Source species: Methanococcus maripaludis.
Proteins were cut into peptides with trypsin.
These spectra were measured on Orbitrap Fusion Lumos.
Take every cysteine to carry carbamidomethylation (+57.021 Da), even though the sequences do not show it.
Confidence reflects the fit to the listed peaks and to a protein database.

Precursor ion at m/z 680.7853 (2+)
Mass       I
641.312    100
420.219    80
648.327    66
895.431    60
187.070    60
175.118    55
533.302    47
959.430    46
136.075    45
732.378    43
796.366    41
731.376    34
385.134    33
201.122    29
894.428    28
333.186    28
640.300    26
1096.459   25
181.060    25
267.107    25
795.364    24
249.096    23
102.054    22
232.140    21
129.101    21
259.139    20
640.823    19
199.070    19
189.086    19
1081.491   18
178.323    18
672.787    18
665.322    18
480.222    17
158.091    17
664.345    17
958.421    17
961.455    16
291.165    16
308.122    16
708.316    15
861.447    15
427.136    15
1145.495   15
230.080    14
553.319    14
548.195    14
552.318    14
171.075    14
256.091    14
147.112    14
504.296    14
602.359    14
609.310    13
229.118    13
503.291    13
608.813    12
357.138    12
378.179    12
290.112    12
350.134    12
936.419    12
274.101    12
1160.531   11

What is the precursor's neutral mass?
Subtract 1.00728 from the m/z and multiply the result by 2: 1359.556 Da.

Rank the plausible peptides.
ESGEYM[Oxidation]DLSTGR [99%]

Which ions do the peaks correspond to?
420.219: y4, 648.327: y6, 175.118: y1, 533.302: y5, 136.075: immonium Y, 385.134: b4-H2O, 894.428: y8-CH4SO, 333.186: y3, 795.364: y7, 102.054: a1, 232.140: y2, 199.070: b2-H2O, 189.086: a2, 158.091: y1-NH3, 958.421: y8, 548.195: b5-H2O, 256.091: b3-H2O, 350.134: int(GEY), 274.101: b3

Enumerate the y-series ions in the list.
y1, y2, y3, y4, y5, y6, y7 and y8.